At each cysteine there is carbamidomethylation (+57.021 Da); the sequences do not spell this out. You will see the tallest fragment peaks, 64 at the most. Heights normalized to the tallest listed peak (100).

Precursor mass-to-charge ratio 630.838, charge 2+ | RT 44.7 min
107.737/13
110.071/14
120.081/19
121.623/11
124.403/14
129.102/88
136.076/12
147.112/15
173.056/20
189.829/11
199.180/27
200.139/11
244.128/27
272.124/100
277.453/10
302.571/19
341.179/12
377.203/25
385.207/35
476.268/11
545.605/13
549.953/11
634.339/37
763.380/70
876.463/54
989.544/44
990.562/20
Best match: no peptide assigned

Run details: Sample organism: Aspergillus brasiliensis CBS 101740. Proteolytic enzyme: trypsin. Data were collected on Q Exactive HF.